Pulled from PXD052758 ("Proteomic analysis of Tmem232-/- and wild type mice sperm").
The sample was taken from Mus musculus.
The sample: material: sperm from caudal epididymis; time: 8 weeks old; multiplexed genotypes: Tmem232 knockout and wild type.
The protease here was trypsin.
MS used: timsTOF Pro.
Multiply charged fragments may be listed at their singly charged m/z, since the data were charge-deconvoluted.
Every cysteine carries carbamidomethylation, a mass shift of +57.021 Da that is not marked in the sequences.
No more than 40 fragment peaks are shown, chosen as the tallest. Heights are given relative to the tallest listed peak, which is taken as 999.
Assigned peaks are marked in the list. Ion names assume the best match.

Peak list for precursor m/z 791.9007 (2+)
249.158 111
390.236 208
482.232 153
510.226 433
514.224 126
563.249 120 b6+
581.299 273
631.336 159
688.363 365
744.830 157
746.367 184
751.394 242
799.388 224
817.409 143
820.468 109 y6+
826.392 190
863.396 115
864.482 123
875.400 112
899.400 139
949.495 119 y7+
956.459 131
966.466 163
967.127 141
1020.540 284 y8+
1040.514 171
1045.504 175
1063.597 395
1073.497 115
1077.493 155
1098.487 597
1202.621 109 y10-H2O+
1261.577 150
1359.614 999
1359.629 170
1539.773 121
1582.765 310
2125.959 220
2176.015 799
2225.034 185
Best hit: (pyro)-QPGPEAAEQLQIYR
How sure: possible, 60%
Alternative assignments: nothing close
Neutral mass: 1581.787 Da